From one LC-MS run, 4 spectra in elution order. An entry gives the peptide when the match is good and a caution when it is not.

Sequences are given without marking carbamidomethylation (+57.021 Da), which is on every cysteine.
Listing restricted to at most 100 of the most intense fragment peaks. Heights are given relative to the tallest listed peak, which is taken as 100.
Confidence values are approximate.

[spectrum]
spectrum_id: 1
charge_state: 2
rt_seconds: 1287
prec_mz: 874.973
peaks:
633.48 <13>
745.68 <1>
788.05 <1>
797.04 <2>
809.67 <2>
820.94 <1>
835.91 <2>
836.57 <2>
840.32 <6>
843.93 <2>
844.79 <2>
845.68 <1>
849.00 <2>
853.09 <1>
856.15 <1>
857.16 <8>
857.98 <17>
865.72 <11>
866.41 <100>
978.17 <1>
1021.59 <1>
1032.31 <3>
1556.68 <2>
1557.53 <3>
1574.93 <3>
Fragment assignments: y11++ = 633.48, b14 = 1574.93, precursor-H2O++ = 866.41
Call: QLLEAGVHFGHQTRR, toss-up, 60%

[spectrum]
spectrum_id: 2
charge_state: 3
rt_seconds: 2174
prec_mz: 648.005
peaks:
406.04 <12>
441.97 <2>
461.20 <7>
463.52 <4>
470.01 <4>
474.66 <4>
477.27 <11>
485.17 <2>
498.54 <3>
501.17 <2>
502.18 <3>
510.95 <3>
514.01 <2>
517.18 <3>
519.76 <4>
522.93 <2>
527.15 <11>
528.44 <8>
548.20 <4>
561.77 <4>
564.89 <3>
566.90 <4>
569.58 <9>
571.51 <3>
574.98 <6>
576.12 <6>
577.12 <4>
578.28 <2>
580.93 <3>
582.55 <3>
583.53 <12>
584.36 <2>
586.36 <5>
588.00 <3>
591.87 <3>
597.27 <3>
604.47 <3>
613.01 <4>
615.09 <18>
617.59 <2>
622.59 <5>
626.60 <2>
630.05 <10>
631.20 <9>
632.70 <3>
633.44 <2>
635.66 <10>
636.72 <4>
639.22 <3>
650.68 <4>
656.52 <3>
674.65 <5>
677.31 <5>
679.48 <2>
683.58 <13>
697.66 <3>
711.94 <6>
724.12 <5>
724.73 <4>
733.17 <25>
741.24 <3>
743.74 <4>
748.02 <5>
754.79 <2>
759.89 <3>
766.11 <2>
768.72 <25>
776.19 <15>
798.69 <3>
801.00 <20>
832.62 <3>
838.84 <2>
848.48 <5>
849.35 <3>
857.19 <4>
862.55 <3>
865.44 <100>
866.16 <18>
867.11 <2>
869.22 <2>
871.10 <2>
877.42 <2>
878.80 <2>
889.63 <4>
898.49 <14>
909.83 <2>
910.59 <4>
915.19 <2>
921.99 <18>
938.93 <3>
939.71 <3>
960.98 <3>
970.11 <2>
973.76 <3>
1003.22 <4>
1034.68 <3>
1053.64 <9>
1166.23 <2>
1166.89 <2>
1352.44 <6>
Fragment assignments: y3 = 406.04, y4 = 477.27, y5 = 576.12, y7 = 776.19, b5 = 514.01, b12++ = 527.15, b13++ = 583.53, b15++ = 683.58, b16++ = 733.17, b17++ = 768.72, b19++ = 898.49, y6-NH3 = 630.05
Call: SMTGHLLGAAGGIEAVACVK, near certain, 99%

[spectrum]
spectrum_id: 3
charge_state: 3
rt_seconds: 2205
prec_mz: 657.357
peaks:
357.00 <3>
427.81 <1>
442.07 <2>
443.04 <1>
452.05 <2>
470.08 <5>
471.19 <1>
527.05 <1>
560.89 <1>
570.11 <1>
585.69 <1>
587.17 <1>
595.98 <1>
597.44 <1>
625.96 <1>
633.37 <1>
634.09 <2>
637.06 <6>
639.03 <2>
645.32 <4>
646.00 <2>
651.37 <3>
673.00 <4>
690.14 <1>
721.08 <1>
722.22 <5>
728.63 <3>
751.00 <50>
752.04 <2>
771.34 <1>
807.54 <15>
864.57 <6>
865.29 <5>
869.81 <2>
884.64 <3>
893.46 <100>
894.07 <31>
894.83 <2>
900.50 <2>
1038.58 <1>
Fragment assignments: y11++ = 673.00, y12++ = 722.22, y13++ = 751.00, y14++ = 807.54, y15++ = 865.29, y16++ = 893.46, b4 = 357.00, b5 = 470.08, y16-H2O++ = 884.64, precursor-H2O+++ = 651.37, b5 M+1 = 471.19
Call: ALGDLGVDYVIIGHSERR, very likely, 90%

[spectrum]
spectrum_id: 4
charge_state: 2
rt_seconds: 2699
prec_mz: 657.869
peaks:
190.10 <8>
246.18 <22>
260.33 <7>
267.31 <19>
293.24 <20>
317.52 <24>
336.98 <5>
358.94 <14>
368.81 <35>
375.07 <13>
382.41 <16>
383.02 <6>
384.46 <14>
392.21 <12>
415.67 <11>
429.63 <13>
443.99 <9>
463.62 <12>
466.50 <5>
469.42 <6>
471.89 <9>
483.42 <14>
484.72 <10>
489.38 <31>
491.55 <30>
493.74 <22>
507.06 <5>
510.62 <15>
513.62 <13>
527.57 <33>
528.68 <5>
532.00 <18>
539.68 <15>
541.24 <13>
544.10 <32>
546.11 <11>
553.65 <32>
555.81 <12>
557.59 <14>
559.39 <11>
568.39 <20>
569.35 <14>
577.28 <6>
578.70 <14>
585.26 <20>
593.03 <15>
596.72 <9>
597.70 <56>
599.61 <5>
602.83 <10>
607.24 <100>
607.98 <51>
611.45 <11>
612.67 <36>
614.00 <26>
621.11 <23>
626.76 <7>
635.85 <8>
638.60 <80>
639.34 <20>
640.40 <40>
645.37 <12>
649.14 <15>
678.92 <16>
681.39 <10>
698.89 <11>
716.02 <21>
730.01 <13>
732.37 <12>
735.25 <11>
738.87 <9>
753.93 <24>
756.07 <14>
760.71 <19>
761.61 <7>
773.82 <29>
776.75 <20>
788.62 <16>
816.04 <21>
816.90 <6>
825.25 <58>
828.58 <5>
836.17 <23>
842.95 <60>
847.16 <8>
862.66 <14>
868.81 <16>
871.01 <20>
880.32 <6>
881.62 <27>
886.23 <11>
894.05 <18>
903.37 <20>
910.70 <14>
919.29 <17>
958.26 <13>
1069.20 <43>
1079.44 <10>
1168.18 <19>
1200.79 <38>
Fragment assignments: y7 = 599.61, b2 = 246.18, b5 = 585.26, b5-NH3 = 568.39, precursor-H2O++ = 649.14
Call: MNLIIMGLPGAGK, very likely, 90%

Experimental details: Sample from Trichococcus patagoniensis. The study examines cold adaptation in the psychrotolerant bacterium Trichococcus patagoniensis, which grows best at 30 °C but can grow below 0 °C and produces exopolysaccharide in the cold. Proteomes of cells grown at 0 °C and 30 °C were compared in quadruplicate cultures. Each sample was split into 4 gel slices, and the exopolysaccharide was characterised. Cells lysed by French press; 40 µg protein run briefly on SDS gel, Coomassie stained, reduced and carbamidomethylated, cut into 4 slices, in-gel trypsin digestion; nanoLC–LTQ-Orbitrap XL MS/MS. Conditions of this sample: strain: DSM 18806T; material: cells; treatment: growth at 30 °C; extract: French press lysate, in-gel tryptic digest; fraction: gel slice c. Enzyme: trypsin. The fragments were produced by CID. Expect fragment mass errors of up to 0.5 m/z.